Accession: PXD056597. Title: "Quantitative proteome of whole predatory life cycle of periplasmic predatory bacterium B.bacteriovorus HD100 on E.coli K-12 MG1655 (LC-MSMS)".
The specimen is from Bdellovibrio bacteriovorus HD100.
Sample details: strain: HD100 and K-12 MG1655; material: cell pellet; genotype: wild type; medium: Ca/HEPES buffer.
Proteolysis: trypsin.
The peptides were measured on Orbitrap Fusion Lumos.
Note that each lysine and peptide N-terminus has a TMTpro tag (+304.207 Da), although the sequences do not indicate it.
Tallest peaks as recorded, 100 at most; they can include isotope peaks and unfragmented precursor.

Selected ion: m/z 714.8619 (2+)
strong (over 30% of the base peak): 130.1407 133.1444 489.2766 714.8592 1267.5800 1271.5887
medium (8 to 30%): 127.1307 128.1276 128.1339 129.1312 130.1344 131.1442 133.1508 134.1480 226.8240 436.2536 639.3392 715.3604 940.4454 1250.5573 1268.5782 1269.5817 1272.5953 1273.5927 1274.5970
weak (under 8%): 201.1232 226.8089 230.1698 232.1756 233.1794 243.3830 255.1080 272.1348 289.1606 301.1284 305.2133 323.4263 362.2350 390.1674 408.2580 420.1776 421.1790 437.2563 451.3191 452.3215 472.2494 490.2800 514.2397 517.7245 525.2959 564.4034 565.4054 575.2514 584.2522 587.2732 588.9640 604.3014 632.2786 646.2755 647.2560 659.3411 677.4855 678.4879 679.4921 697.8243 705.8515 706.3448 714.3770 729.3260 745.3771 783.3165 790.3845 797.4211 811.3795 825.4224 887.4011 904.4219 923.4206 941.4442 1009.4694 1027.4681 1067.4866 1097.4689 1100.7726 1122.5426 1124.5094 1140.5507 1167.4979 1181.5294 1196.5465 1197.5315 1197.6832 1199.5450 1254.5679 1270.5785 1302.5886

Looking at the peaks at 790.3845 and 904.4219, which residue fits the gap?
That is a gap of 114.0374, so it matches asparagine (N) (residue mass 114.0429).

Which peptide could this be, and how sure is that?
#1 GYNWDSINR: confident, 99%

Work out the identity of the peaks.
y2 (289.1606) | y4 (489.2766) | y5 (604.3014) | y6 (790.3845) | y7 (904.4219) | y8 (1067.4866) | b1 (362.2350) | b2 (525.2959) | b3 (639.3392) | b4 (825.4224) | b5 (940.4454) | b6 (1027.4681) | b7 (1140.5507) | y2-NH3 (272.1348) | y4-NH3 (472.2494) | y5-NH3 (587.2732) | y7-NH3 (887.4011) | b5-NH3 (923.4206) | b6-H2O (1009.4694) | b7-H2O (1122.5426) | a4 (797.4211) | p-H2O(2+) (705.8515) | p-NH3(2+) (706.3448) | p(2+) (714.8592) | cleaved tag (305.2133) | reporter (127.1307) | reporter (128.1276) | reporter (128.1339) | reporter (129.1312) | reporter (130.1344) | reporter (130.1407) | reporter (131.1442) | reporter (133.1444) | reporter (133.1508) | reporter (134.1480) | y4+i (490.2800) | p(2+)+i (715.3604) | b5+i (941.4442)